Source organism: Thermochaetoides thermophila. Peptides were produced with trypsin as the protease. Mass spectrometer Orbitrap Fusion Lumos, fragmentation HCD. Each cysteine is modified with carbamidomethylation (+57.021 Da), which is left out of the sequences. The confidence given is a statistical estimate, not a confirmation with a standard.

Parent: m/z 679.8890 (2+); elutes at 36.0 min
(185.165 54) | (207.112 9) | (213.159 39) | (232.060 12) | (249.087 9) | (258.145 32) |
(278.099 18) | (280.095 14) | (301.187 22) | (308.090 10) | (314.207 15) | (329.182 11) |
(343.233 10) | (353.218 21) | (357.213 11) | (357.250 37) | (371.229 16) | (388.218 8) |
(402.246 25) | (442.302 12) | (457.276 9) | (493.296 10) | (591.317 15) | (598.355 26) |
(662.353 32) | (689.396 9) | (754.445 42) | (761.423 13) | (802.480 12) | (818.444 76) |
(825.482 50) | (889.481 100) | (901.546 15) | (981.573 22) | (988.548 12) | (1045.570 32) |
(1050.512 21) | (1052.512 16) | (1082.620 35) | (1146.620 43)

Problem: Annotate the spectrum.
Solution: 357.250 = y3 +PLK, 591.317 = y5 +SM[Oxidation], 662.353 = y6 +A, 761.423 = y7 +V, 818.444 = y8 +G, 889.481 = y9 +A, 988.548 = y10 +V, 1045.570 = y11 +G, 1146.620 = y12 +T, 213.159 = b2 +VL, 314.207 = b3 +T, 371.229 = b4 +G, 598.355 = b7 +VAG, 754.445 = y8-CH4SO, 825.482 = y9-CH4SO, 981.573 = y11-CH4SO, 1082.620 = y12-CH4SO, 353.218 = b4-H2O, 185.165 = a2, 343.233 = a4, 258.145 = internal TGV, 329.182 = internal TGVA

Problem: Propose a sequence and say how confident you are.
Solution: VLTGVAGVASM[Oxidation]PLK
Est. probability: 99%

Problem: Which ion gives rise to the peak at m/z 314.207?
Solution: m/z 314.207 is assigned as b3, that is, the first 3 residues (VLT), charge 1+.

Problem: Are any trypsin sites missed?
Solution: Zero missed sites.